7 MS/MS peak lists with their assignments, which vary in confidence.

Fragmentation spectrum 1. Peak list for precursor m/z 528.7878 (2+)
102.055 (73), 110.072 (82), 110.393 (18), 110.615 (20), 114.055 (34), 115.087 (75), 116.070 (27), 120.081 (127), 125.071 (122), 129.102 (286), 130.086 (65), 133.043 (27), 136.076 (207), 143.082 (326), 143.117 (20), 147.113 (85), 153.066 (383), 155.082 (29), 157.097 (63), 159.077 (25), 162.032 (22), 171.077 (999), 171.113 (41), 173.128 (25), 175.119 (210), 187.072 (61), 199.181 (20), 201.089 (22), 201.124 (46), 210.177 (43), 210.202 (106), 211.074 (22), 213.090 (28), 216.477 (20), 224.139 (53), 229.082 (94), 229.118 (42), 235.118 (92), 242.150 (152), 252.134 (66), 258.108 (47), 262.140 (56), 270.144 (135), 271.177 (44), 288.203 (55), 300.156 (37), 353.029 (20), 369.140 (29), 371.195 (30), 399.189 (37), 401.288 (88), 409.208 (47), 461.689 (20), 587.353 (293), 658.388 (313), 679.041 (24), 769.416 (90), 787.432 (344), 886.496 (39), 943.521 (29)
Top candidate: (ac)-AGVEAGEIIR - strong, 85%
Precursor neutral mass: 1055.561 Da
What each peak is:
imm E 102.06
b1 114.06
internal GV-CO 129.10
a2 143.08
b2-H2O 153.07
internal GV 157.10
internal GE-CO 159.08
b2 171.08
y1 175.12
internal GE 187.07
internal VE-CO 201.12
internal VE 229.12
a3 242.15
b3-H2O 252.13
internal EAG 258.11
b3 270.14
y2-NH3 271.18
y2 288.20
internal VEA 300.16
a4 371.20
b4 399.19
y3 401.29
y5 587.35
y6 658.39
y7-H2O 769.42
y7 787.43
y8 886.50
y9 943.52

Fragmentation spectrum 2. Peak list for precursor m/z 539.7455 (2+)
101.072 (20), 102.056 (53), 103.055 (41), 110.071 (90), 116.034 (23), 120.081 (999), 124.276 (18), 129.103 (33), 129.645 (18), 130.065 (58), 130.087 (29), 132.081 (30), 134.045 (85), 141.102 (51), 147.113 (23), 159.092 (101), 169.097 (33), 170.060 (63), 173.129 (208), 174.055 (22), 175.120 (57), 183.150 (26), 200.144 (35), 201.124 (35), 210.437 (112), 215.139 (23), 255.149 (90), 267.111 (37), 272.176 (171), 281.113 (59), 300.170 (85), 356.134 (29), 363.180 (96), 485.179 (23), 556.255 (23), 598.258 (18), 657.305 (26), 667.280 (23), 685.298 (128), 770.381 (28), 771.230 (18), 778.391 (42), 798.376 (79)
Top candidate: SIW(diox)HELFD - strong, 85%
Precursor neutral mass: 1077.476 Da
What each peak is:
imm E 102.06
imm H 110.07
y1-H2O 116.03
imm F 120.08
y1 134.05
imm W 159.09
a2 173.13
b2 201.12
internal HE 267.11
y2 281.11
internal W(diox)H 356.13
internal W(diox)HE 485.18
b4 556.26
a5 657.31
b5-H2O 667.28
b5 685.30
a6 770.38
b6 798.38

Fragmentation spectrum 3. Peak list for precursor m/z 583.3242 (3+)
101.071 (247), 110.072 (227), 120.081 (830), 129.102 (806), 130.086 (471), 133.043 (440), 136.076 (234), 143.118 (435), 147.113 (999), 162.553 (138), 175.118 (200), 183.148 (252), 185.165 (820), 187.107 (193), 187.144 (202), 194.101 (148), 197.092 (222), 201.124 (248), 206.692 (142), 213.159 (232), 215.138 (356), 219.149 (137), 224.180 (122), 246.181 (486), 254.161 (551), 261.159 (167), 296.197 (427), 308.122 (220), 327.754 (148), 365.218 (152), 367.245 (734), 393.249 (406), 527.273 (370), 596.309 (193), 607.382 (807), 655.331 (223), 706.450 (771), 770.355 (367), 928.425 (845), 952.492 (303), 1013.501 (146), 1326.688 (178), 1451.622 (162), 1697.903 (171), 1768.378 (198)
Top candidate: RPIC(cam)QDTGIVTIFVK with an M+1 precursor - very strong, 99%
Precursor neutral mass: 1746.951 Da (M+1 peak)
What each peak is:
imm Q 101.07
imm F 120.08
y1-H2O 129.10
y1-NH3 130.09
imm C(cam) 133.04
y1 147.11
b3-H2O++ 175.12
internal IV-CO 185.17
internal TI-CO 187.14
internal VT 201.12
internal IV 213.16
internal TI 215.14
y2 246.18
b2 254.16
internal IF 261.16
b3 367.25
y3 393.25
b4 527.27
y5 607.38
b5 655.33
y6 706.45
b6 770.36
b8 928.43

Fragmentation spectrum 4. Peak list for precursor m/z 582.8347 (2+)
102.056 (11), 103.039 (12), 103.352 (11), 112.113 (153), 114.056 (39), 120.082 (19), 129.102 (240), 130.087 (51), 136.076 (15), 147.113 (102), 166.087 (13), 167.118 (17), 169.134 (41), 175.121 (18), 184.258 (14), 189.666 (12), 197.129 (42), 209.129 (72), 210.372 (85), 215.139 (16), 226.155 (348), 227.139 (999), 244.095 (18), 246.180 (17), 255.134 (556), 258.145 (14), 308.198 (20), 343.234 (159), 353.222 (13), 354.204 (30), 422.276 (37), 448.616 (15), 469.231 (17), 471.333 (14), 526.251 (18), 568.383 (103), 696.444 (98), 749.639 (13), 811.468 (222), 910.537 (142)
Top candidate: (+26)-DLVDGAPKPVK - moderate, 80%
Precursor neutral mass: 1163.655 Da
What each peak is:
a1 114.06
y1-H2O 129.10
y1-NH3 130.09
y1 147.11
internal PV-CO 169.13
internal PV 197.13
internal PK 226.16
a2 227.14
internal DGA 244.10
y2 246.18
b2 255.13
y3 343.23
b3 354.20
internal PKPV 422.28
b4 469.23
y4 471.33
b5 526.25
y5 568.38
y7 696.44
y8 811.47
y9 910.54

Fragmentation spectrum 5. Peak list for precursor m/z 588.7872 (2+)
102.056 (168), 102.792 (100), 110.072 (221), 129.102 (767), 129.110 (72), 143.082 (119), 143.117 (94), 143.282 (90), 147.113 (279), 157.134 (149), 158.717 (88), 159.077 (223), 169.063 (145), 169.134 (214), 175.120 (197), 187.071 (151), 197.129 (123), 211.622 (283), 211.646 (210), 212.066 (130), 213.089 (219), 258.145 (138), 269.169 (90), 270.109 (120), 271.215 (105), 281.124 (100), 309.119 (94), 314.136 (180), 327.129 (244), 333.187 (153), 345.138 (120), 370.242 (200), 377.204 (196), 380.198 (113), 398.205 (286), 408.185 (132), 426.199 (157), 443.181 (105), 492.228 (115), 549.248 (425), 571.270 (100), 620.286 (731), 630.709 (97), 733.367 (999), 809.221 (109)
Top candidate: EGTGVIAGGPM(diox)R - strong, 85%
Precursor neutral mass: 1175.560 Da
What each peak is:
a1 102.06
a2 159.08
b2-H2O 169.06
y1 175.12
b2 187.07
internal TGV 258.15
b3-H2O 270.11
b4-H2O 327.13
b4 345.14
b5-H2O 426.20
y4 492.23
y5 549.25
y6 620.29
y7 733.37

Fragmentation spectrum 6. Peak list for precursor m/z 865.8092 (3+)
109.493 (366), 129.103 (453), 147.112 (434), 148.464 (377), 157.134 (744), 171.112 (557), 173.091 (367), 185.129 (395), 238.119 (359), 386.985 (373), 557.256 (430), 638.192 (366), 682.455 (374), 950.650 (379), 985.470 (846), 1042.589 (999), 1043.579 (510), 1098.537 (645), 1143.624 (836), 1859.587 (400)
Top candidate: (ac)-KFVGDNPNAIVAIATPSAQAVVAATK - very weak, 25%; else K(ac)FVGDNPNAIVAIATPSAQAVVAATK - very weak, 5%
These differ only in where the modification sits.
Precursor neutral mass: 2594.406 Da
What each peak is for the first candidate:
y1-H2O 129.10
y1 147.11
internal AI-CO 157.13
b1 171.11
internal AT 173.09
internal AI 185.13
b9 985.47
y11 1042.59
b10 1098.54
y12 1143.62

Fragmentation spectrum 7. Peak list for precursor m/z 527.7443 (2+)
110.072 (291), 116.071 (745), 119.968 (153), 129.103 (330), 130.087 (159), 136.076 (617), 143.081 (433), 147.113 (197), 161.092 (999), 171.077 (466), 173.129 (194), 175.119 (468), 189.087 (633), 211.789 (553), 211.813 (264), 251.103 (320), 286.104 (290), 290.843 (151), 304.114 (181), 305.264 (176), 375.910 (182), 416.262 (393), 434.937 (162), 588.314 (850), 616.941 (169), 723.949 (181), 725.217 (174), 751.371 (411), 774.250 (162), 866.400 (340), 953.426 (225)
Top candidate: TSDYGN(deam)QLR - strong, 90%; else TSDYGNQ(deam)LR - very weak, 5%
These differ only in where the modification sits.
Precursor neutral mass: 1053.474 Da
What each peak is for the first candidate:
imm Y 136.08
a2 161.09
b2-H2O 171.08
y1 175.12
b2 189.09
b3-H2O 286.10
b3 304.11
y3 416.26
y5 588.31
y6 751.37
y7 866.40
y8 953.43

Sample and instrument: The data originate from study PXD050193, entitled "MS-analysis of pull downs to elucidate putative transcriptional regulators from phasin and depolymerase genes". In terms of species, the sample is from Cupriavidus necator H16. Promoter pull-down assays with crude protein extracts of a Ralstonia eutropha (Cupriavidus necator) H16-derived PHA copolymer-producing strain were used to find putative transcriptional regulators of the phasin gene phaP1 and the depolymerase genes phaZ3 and phaZ5. Extracts came from the growth phase (24 h, basal PHA) and the PHA-accumulation phase (72 h) on canola oil. Protease used: trypsin. The experiment used Q Exactive HF as its mass spectrometer. Where isotope peaks gave a fragment's charge, it was converted to its singly charged m/z.